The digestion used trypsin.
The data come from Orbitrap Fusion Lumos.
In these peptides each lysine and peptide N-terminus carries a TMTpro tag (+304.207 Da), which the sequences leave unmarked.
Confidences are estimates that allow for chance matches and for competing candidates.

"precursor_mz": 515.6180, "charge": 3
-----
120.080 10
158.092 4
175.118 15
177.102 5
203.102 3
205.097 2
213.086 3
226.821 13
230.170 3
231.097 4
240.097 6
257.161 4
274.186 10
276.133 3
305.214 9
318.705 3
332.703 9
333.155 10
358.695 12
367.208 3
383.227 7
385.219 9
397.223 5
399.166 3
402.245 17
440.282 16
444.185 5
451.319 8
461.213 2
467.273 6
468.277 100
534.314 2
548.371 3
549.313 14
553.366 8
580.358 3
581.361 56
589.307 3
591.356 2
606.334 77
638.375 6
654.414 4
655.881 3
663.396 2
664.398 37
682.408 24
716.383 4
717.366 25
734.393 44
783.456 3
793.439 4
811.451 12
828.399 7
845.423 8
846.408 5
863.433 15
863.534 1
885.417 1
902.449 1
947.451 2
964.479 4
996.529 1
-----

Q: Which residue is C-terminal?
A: Arginine (R).

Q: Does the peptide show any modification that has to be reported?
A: No, there is none to report.

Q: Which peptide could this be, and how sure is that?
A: YLTEQGFQVR
Confidence: 0.99
Lower-ranked matches: none

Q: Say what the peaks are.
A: {"175.118": "y1 +R", "274.186": "y2 +V", "402.245": "y3 +Q", "549.313": "y4 +F", "606.334": "y5 +G", "734.393": "y6 +Q", "863.433": "y7 +E", "964.479": "y8 +T", "468.277": "b1 +Y", "581.361": "b2 +L", "682.408": "b3 +T", "811.451": "b4 +E", "996.529": "b6 +QG", "158.092": "y1-NH3", "257.161": "y2-NH3", "385.219": "y3-NH3", "589.307": "y5-NH3", "717.366": "y6-NH3", "845.423": "y7-H2O", "846.408": "y7-NH3", "947.451": "y8-NH3", "664.398": "b3-H2O", "793.439": "b4-H2O", "440.282": "a1", "553.366": "a2", "654.414": "a3", "783.456": "a4", "177.102": "int(GF-CO)", "203.102": "int(TE-CO)", "205.097": "int(GF)", "213.086": "int(TE-H2O)", "231.097": "int(TE)", "276.133": "int(FQ)", "333.155": "int(QGF)", "461.213": "int(QGFQ)", "120.080": "imm(F)", "305.214": "cleaved tag"}

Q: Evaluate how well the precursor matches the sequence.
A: The m/z should be 515.6179 in theory, so the error is +0.2 ppm.